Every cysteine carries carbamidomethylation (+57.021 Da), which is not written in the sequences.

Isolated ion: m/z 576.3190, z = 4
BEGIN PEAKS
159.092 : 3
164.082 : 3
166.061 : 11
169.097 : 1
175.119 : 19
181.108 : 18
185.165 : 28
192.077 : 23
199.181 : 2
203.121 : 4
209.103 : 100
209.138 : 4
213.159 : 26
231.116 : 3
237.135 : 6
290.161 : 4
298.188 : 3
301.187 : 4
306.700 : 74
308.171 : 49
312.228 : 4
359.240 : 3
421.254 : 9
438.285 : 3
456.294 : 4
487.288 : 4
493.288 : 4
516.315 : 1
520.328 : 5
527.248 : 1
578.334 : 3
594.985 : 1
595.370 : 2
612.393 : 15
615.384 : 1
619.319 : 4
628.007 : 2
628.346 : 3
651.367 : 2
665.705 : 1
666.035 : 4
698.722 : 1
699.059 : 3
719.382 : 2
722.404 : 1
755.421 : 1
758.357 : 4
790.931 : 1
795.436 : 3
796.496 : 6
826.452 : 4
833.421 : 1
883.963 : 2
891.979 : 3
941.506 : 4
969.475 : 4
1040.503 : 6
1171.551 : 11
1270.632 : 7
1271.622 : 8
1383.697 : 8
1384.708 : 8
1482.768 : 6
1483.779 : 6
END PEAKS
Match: AHVIVMAATNRPNSIDPALRR
Match probability: 90%
Modifications: none
Formula: C98H168N34O28S
Calculated monoisotopic mass: 2301.2488 Da
Explained intensity: 72%
Backbone bonds with an ion: 9 of 20
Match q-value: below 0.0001
Source protein: Transitional endoplasmic reticulum ATPase (VCP, P55072)
Organism: Homo sapiens
Measured neutral mass: 2301.247 Da
Fragment assignments:
int(PA): 169.10
y1: 175.12
a2: 181.11
int(VI-CO): 185.17
int(VM-CO): 203.12
b2: 209.10
int(HV-CO): 209.14
int(VI): 213.16
int(VM): 231.12
int(HV): 237.14
b3-H2O: 290.16
y5-NH3^2+: 298.19
y5^2+: 306.70
b3: 308.17
int(VIV): 312.23
b4: 421.25
int(PALR): 438.29
b5: 520.33
int(PNSID): 527.25
y16^3+: 594.99
y5-NH3: 595.37
y5: 612.39
y17^3+: 628.01
y17^3+ M+1: 628.35
b6: 651.37
y18^3+: 665.71
y19^3+: 698.72
y19^3+ M+1: 699.06
b7: 722.40
y13^2+: 755.42
y14^2+: 790.93
y15^2+: 826.45
y16^2+: 891.98
y17^2+: 941.51

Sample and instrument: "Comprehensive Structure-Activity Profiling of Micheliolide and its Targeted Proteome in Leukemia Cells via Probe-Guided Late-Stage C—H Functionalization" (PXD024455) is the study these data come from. Biological source: Homo sapiens. Recorded for this sample: strain: M9-ENL1; material: cell lysate; extract: neutravidin pull-down with biotinylated micheliolide probe. Protein digestion was performed with trypsin. Instrument: Q Exactive Plus (fragmentation by HCD).